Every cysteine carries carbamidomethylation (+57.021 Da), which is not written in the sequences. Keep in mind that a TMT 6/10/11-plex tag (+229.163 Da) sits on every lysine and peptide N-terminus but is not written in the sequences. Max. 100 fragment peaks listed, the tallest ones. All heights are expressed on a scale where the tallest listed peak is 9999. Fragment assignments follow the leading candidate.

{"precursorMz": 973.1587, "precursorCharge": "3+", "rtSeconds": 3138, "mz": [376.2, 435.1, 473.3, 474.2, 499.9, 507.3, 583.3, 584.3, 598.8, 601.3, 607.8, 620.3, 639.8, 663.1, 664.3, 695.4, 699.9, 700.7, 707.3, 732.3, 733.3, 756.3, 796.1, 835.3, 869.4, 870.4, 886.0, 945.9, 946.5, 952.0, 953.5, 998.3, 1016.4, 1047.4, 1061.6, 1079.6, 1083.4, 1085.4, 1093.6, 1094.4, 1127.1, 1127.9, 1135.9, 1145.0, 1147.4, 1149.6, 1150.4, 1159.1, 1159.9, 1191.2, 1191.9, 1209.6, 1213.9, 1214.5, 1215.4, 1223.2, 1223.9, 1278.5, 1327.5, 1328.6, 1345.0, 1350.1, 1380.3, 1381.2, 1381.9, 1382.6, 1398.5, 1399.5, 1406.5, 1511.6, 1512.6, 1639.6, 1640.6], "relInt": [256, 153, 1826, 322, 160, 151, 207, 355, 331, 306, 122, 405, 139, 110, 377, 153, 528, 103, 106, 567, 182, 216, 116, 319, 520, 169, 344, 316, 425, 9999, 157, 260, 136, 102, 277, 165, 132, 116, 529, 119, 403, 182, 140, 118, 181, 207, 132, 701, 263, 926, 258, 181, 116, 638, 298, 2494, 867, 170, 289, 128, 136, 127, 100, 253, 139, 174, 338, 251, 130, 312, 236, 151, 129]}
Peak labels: 376.2 = y1 +K; 473.3 = y2 +P; 601.3 = y3 +Q; 732.3 = y4 +M; 869.4 = y5 +H; 1149.6 = y17++; 620.3 = b3 +NYI; 835.3 = b5 +SQ; 1214.5 = b8 +YSE; 1327.5 = b9 +I; 1398.5 = b10 +A; 699.9 = b10++; 1511.6 = b11 +I; 756.3 = b11++; 886.0 = b13++ +QM; 1093.6 = b16++ +MM(ox)H; 1159.1 = b17++ +M; 1223.2 = b18++ +Q; 583.3 = y3-H2O; 584.3 = y3-NH3; 474.2 = y2 M+1; 733.3 = y4 M+1; 870.4 = y5 M+1; 1215.4 = b8 M+1; 1328.6 = b9 M+1; 1399.5 = b10 M+1; 1512.6 = b11 M+1
Likeliest peptide: NYISQYSEIAIQMMM(ox)HMQPK, 75% or NYISQYSEIAIQMM(ox)MHMQPK, 20%
The doubt is over which residue is modified.
From protein: Prosaposin (PSAP, P07602) | Position in protein: 243-262 | Species: Homo sapiens | Observed mass: 2916.454 Da

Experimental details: Taxon: Homo sapiens. Sample conditions: material: cultured cells (cell lysate); medium: RPMI with 10% FBS. Proteolytic enzyme: trypsin. Instrument used: Orbitrap Fusion Lumos. Fragmentation used: CID. Low-resolution MS/MS; allow 0.5 m/z on fragment masses.